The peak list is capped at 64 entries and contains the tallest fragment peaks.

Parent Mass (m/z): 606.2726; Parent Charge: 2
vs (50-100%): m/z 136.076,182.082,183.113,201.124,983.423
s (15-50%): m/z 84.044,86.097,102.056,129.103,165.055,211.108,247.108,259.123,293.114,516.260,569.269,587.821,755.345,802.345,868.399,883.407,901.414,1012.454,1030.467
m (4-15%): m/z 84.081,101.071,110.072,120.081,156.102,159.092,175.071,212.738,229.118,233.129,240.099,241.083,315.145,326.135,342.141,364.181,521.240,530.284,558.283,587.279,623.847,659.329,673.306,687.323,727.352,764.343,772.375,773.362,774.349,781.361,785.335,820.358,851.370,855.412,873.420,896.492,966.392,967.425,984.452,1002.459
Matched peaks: 182.08 is y1, 781.36 is y5, 868.40 is y6, 983.42 is y7, 229.12 is b2, 587.28 is b5, 773.36 is b6, 901.41 is b7, 1030.47 is b8, 293.11 is y2-H2O, 764.34 is y5-NH3, 851.37 is y6-NH3, 966.39 is y7-NH3, 211.11 is b2-H2O, 326.14 is b3-H2O, 569.27 is b5-H2O, 755.35 is b6-H2O, 883.41 is b7-H2O, 1012.45 is b8-H2O, 102.06 is a1, 201.12 is a2, 873.42 is a7, 1002.46 is a8, 315.15 is int. WQ, 558.28 is int. SRWQ, 84.04 is immonium E-H2O, 101.07 is immonium Q, 136.08 is immonium Y, 159.09 is immonium W
Peptide matches:
1. EVDSRWQEY, firm, 99%
Theoretical neutral mass: 1210.5255 Da
Share of listed intensity explained: 62%
Protein's organism: Homo sapiens
Order taken from the database: E1-V2

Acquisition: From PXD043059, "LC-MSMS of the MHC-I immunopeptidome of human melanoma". Sample organism: Homo sapiens. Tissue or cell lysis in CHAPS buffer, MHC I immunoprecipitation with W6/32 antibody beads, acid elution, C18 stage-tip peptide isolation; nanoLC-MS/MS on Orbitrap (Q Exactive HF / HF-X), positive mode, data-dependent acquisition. Recorded for this sample: extract: MHC class I immunoprecipitated peptides. The peptides were not produced by a protease digestion step.